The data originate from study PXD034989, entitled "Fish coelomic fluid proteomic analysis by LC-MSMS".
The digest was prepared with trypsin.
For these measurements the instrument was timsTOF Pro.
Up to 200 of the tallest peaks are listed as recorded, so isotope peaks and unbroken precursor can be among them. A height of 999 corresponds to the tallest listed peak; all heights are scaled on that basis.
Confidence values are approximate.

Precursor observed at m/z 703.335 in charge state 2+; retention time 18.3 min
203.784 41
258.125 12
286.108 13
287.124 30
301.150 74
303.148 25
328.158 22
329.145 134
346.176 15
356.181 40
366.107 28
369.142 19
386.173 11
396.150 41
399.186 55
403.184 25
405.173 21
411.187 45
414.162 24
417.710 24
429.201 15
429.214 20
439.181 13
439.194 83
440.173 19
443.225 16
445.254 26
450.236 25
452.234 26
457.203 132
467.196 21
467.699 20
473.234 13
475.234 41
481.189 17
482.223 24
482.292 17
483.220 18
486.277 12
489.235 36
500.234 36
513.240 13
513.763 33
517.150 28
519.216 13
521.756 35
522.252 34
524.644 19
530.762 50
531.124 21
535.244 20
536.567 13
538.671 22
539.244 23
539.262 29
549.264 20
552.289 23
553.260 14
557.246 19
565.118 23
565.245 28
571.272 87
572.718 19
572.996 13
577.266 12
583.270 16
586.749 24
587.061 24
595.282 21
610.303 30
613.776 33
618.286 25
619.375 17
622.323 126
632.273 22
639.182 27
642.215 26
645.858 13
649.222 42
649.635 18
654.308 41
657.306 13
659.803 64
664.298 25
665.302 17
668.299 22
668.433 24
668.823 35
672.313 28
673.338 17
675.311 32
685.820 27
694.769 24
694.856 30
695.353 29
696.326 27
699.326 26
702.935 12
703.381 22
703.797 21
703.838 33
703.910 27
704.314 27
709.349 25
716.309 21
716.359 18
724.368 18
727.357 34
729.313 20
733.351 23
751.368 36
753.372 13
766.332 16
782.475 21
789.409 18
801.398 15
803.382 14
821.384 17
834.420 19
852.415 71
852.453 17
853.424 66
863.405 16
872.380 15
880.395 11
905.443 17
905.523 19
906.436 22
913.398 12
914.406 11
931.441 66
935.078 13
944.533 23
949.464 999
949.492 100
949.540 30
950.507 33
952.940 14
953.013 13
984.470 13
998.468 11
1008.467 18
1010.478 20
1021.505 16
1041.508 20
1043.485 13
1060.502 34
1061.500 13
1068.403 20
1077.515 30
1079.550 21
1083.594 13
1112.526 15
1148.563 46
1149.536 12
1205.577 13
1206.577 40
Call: AEGAQPTEATATMK
Confidence: confident
Lower-ranked matches: none
Mods: none
Elemental formula: C57H96N16O23S
Monoisotopic mass: 1404.6555 Da
Intensity explained: 43%
From protein: Apolipoprotein B-100-like (pum2, A0A8C9X4X0)
Order not fixed by the main ion series: A1-E2, A9-T10, A11-K14
Peaks accounted for:
450.236 → y4
622.323 → y6 +AT
751.368 → y7 +E
852.415 → y8 +T
949.464 → y9 +P
475.234 → y9^2
1077.515 → y10 +Q
539.262 → y10^2
1148.563 → y11 +A
1205.577 → y12 +G
329.145 → b4
457.203 → b5 +Q
733.351 → y7-H2O
417.710 → y8-H2O^2
931.441 → y9-H2O
1060.502 → y10-NH3
439.194 → b5-H2O
440.173 → b5-NH3
766.332 → b8-H2O
301.150 → a4
399.186 → internal PTEA
403.184 → internal TEAT
500.234 → internal PTEAT
571.272 → internal PTEATA
853.424 → y8 isotope
1061.500 → y10-NH3 isotope